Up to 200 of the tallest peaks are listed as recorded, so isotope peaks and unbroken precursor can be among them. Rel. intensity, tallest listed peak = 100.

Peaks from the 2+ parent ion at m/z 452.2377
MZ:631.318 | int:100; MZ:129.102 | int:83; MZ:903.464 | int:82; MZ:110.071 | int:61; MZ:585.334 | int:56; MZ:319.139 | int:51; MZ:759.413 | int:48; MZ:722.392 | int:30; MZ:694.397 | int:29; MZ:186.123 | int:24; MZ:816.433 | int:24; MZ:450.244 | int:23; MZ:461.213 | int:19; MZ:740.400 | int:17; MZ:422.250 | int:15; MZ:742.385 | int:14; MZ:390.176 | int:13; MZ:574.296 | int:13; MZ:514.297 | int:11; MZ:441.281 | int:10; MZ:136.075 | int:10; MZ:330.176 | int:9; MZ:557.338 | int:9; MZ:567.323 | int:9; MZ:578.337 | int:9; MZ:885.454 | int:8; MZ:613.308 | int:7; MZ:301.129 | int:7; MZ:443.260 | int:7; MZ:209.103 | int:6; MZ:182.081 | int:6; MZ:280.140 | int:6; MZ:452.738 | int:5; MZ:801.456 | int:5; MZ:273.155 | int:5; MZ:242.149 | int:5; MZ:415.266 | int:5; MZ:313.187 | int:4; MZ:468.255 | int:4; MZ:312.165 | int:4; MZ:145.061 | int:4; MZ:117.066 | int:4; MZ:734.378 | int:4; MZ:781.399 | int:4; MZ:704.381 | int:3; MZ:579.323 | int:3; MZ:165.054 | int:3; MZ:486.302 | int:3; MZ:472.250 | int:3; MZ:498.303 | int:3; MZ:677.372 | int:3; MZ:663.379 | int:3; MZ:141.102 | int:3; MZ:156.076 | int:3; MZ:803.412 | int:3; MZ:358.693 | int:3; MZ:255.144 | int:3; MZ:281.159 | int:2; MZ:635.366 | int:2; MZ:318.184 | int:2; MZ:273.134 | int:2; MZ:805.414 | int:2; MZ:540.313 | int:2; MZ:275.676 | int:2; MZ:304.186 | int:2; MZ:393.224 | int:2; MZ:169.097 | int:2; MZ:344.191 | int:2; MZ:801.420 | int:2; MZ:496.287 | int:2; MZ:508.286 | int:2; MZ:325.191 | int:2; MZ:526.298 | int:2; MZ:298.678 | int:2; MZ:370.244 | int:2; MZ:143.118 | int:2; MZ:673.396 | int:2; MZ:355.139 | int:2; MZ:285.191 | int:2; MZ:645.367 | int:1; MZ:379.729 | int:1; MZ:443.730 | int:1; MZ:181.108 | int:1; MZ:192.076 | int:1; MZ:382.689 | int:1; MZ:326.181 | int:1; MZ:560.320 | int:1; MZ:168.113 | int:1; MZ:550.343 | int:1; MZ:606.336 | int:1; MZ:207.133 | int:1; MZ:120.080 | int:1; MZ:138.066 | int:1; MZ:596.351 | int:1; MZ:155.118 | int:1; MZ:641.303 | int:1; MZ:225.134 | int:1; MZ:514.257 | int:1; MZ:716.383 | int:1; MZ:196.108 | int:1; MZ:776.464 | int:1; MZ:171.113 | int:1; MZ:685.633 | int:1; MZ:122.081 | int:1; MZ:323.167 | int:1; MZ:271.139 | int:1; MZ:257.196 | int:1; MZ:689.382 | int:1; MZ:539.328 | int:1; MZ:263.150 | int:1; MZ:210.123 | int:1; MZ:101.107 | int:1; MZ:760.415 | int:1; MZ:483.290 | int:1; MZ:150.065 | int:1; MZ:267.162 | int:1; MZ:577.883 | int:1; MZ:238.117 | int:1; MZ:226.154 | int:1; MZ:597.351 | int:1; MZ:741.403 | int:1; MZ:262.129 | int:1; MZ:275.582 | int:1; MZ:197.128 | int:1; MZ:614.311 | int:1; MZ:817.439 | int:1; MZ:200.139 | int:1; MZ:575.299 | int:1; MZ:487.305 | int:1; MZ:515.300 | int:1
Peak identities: 101.107 is Imm-K; 110.071 is Imm-H; 117.066 is a2; 136.075 is Imm-Y; 143.118 is internal-GL-CO; 145.061 is b2; 171.113 is internal-GL; 181.108 is internal-AH-CO; 182.081 is y1; 186.123 is internal-GK; 209.103 is internal-AH; 242.149 is internal-GLA; 255.144 is b3-H2O; 273.155 is b3; 280.140 is internal-AAH; 301.129 is y2-H2O; 312.165 is b4-H2O; 313.187 is internal-GLAA; 319.139 is y2; 330.176 is b4; 370.244 is internal-KGLA; 390.176 is y3; 393.224 is internal-LAAH; 415.266 is a5; 443.260 is b5; 461.213 is y4; 486.302 is a6; 487.305 is a6 isotope; 496.287 is b6-H2O; 514.297 is b6; 515.300 is b6 isotope; 557.338 is a7; 567.323 is b7-H2O; 574.296 is y5; 575.299 is y5 isotope; 585.334 is b7; 631.318 is y6; 694.397 is a8; 704.381 is b8-H2O; 722.392 is b8; 742.385 is y7-NH3; 759.413 is y7; 760.415 is y7 isotope; 816.433 is y8; 817.439 is y8 isotope; 903.464 is p
Proposed sequence: SGKGLAAHY 99%
PTMs: none; Calculated mass: 902.4610 Da; Precursor error: -0.2 ppm; Bonds covered: 8 of 8; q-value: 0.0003; From protein: AP-3 complex subunit beta-1 (AP3B1, O00203); Precursor neutral mass: 902.461 Da; Residues the ladder does not order: none

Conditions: Conditions of this sample: organism: Homo sapiens infected with Mycobacterium bovis BCG; strain: THP-1; material: macrophage-like cells (PMA-differentiated); treatment: infection with BCG-GFP; extract: HLA class I-bound peptides (W6/32 immunoprecipitation); fraction: pooled odd HPLC fractions. Peptides analyzed as is, no protease digest. Data were collected on Orbitrap Fusion Lumos.